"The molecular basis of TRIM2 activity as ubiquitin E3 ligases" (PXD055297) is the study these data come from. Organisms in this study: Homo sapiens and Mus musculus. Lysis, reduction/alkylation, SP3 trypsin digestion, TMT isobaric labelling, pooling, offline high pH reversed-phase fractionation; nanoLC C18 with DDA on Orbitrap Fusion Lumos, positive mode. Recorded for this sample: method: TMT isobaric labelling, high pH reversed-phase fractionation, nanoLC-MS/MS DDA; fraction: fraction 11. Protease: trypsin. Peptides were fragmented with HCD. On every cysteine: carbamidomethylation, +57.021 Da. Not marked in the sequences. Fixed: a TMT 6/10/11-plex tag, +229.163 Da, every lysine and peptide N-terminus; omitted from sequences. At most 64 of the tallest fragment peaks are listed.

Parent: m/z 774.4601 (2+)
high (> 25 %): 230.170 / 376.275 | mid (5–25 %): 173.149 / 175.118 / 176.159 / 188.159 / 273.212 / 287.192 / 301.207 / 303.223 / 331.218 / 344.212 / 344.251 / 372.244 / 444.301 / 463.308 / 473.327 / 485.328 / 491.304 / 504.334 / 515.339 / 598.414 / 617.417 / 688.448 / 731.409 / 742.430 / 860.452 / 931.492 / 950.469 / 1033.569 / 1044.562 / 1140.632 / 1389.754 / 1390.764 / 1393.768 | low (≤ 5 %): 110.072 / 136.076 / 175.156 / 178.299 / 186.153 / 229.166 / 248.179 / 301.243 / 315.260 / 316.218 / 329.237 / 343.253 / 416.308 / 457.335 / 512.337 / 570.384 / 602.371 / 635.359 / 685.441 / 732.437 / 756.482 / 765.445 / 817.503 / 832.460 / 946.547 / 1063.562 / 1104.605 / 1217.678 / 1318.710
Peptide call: TLASEEALQK
Assignment confidence: 90%
PTMs: only the fixed ones; Mass error: +5.4 ppm; Intensity explained: 51%; Backbone bonds with an ion: 9 of 9; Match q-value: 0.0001; Residues whose order the peaks leave open: none
Fragment assignments: 376.275 [y1], 504.334 [y2], 617.417 [y3], 688.448 [y4], 817.503 [y5], 946.547 [y6], 1033.569 [y7], 1104.605 [y8], 1217.678 [y9], 331.218 [b1], 444.301 [b2], 515.339 [b3], 602.371 [b4], 731.409 [b5], 860.452 [b6], 931.492 [b7], 1044.562 [b8], 303.223 [a1], 416.308 [a2], 832.460 [a6], 765.445 [prec-H2O^2], 230.170 [intact tag]